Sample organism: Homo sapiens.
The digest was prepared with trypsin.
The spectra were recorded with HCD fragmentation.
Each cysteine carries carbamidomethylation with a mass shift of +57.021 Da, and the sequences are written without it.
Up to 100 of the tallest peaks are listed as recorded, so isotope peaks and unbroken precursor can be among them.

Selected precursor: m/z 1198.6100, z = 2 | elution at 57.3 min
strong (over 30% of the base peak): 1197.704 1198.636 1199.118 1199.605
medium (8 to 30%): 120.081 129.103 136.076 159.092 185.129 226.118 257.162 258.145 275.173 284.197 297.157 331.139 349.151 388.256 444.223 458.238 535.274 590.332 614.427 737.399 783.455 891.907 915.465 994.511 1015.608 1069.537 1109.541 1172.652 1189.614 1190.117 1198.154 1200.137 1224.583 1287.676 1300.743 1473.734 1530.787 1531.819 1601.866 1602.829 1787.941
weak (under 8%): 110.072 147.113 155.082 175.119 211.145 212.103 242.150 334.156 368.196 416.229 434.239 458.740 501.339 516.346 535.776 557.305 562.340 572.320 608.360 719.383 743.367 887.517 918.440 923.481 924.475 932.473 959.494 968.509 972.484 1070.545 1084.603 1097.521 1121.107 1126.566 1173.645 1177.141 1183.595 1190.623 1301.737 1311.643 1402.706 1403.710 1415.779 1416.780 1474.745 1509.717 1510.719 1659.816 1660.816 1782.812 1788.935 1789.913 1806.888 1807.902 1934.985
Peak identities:
* 147.113 = y1 +K
* 275.173 = y2 +Q
* 388.256 = y3 +L
* 501.339 = y4 +L
* 614.427 = y5 +L
* 887.517 = y8 +TGD
* 1172.652 = y11 +GLD
* 1287.676 = y12 +D
* 1402.706 = y13 +D
* 1473.734 = y14 +A
* 1659.816 = y15 +W
* 1806.888 = y16 +F
* 590.332 = b6
* 737.399 = b7 +F
* 923.481 = b8 +W
* 994.511 = b9 +A
* 1109.541 = b10 +D
* 1224.583 = b11 +D
* 1509.717 = b14 +GLD
* 1782.812 = b17 +TGD
* 891.907 = b17++
* 129.103 = y1-H2O
* 257.162 = y2-H2O
* 258.145 = y2-NH3
* 1097.521 = y20-NH3++
* 226.118 = b3-NH3
* 572.320 = b6-H2O
* 719.383 = b7-H2O
* 1189.614 = parent-H2O++
* 349.151 = internal-GGFS
* 120.081 = immonium F
* 159.092 = immonium W
* 1190.117 = parent-H2O++ isotope
* 1190.623 = parent-H2O++ 2nd isotope
* 1403.710 = y13 isotope
* 1474.745 = y14 isotope
* 1510.719 = b14 isotope
* 1660.816 = y15 isotope
* 1807.902 = y16 isotope
Call: KGGFSIFWADDGLDTGDLLLQK
Estimated confidence: 0.99
Other possibilities: -
Molecular formula: C110H166N26O34 | Theoretical neutral mass: 2395.2060 Da | Share of listed intensity explained: 32% | Bonds covered: 12 of 21 | Protein match: Cytosolic 10-formyltetrahydrofolate dehydrogenase (ALDH1L1, O75891) | Protein positions: 129-150 | Taxon: Homo sapiens | Residues whose order the peaks leave open: K1-I6, G12-D14, T15-D17